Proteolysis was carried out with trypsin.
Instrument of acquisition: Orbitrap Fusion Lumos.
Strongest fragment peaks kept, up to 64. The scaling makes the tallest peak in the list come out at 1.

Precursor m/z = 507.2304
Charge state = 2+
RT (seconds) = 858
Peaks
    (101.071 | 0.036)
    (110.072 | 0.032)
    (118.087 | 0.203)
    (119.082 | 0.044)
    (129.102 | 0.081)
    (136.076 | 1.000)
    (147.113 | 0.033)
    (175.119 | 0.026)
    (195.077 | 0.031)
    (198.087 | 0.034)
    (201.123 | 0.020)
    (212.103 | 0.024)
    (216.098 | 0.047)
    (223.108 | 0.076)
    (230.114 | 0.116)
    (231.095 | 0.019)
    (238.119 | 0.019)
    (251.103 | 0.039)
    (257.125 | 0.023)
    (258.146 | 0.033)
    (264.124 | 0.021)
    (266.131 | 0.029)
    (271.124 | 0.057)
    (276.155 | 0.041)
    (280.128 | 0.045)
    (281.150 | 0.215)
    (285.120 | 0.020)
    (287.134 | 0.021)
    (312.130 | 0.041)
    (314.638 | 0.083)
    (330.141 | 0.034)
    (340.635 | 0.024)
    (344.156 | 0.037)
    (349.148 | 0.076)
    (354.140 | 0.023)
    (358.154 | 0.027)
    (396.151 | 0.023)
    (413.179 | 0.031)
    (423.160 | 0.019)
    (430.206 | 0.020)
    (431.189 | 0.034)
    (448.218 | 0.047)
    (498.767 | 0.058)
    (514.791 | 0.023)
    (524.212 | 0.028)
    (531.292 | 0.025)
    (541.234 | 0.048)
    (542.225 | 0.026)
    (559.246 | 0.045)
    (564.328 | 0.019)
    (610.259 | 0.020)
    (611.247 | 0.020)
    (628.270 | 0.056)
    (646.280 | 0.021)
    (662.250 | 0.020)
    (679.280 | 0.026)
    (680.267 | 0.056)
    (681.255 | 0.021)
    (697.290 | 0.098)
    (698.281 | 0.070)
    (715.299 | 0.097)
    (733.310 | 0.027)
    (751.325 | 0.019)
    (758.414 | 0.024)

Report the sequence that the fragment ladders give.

Since the precursor at m/z 507.2304 has charge 2+, its neutral mass is 1012.446 Da.

In the b series, reading runs from the N-terminus and begins at a proton (1.007):
b2 230.114: +229.107 = possibly Q + T
b3 287.134: +57.020 = G
b4 344.156: +57.022 = G
b5 431.189: +87.033 = S
b6 559.246: +128.057 = Q
b7 646.280: +87.034 = S
b8 733.310: +87.030 = S
Remaining mass between the last b ion and MH+ - H2O: 262.13 = possibly V + Y

These steps get as far as <gap 229.107>GGSQSS<gap 262.13>, leaving the gaps open.

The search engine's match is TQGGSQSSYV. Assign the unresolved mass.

TQ weighs 229.106, for the gap of 229.107.
YV weighs 262.132, for the gap of 262.13.
Whole peptide: calculated 1012.446 Da, measured 1012.446.

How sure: 0.99
Assigned peaks: 101.071 = immonium Q; 118.087 = y1; 136.076 = immonium Y; 198.087 = int(SQ-H2O); 212.103 = b2-H2O; 216.098 = int(SQ); 223.108 = int(SY-CO); 230.114 = b2; 251.103 = int(SY); 281.150 = y2; 287.134 = b3; 330.141 = int(QGGS); 344.156 = b4; 413.179 = b5-H2O; 431.189 = b5; 541.234 = b6-H2O; 542.225 = b6-NH3; 559.246 = b6; 628.270 = b7-H2O; 646.280 = b7; 715.299 = b8-H2O; 733.310 = b8